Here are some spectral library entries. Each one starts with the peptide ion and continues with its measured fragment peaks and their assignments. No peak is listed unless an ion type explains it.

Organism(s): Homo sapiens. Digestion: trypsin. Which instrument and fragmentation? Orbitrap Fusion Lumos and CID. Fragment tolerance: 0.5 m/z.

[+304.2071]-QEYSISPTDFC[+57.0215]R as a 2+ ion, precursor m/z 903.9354
```
405.35 | 4 "a1"
433.37 | 19 "b1"
482.26 | 88 "y3"
483.23 | 6 "y3 M+1"
534.50 | 5 "a2"
562.34 | 38 "b2"
579.29 | 4 "y4-H2O"
597.35 | 6 "y4"
697.34 | 6 "a3"
725.31 | 21 "b3"
778.37 | 8 "y6-NH3"
795.29 | 41 "y6"
812.28 | 28 "b4"
882.55 | 74 "y7"
895.06 | 78 "precursor-H2O++"
907.57 | 14 "b5-H2O"
925.61 | 32 "b5"
995.45 | 12 "y8"
1012.66 | 51 "b6"
1065.48 | 3 "y9-NH3"
1082.45 | 27 "y9"
1210.72 | 7 "b8"
1245.62 | 40 "y10"
1246.77 | 5 "y10 M+1"
1307.80 | 3 "b9-H2O"
1325.88 | 100 "b9"
1374.78 | 28 "y11"
1472.73 | 7 "b10"
1632.76 | 8 "b11"
```
Reliability: secure, 99%